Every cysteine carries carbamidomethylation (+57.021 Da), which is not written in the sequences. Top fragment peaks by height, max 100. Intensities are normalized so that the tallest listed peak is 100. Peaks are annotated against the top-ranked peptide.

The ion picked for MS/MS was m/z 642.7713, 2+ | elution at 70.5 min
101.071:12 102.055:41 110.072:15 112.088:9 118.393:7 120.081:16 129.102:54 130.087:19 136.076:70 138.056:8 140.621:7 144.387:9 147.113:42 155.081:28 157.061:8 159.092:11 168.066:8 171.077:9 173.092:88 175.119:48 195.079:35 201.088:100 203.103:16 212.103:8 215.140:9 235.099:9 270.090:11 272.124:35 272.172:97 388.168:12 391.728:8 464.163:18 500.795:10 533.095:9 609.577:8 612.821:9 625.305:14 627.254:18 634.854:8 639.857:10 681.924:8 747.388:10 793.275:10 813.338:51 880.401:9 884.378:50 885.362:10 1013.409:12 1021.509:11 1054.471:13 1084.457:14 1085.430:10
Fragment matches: 201.088 = b2, 173.092 = a2, 136.076 = Y immonium, 813.338 = y5, 884.378 = y6, 175.119 = y1, 102.055 = E immonium, 272.124 = b3, 627.254 = y4, 1084.457 = y8, 1013.409 = y7, 159.092 = W immonium, 112.088 = R-NH3 immonium
Proposed peptide: AEAEAWYQ(deam)CR 99%
Monoisotopic mass: 1283.5241 Da | Precursor error: +3.1 ppm | Intensity explained: 47% | Bonds covered: 6 of 9 | Protein: Keratin, type II cuticular Hb2 (KRT82, Q9NSB4) | Position in protein: 305-314 | Protein's organism: Homo sapiens | Observed mass: 1283.528 Da | Order not shown by the fragments: A1-E2, Y7-C9

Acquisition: Sample: Homo sapiens. Conditions of this sample: material: cell line; strain: OVCA433. The digestion used trypsin. How were the ions fragmented? By HCD.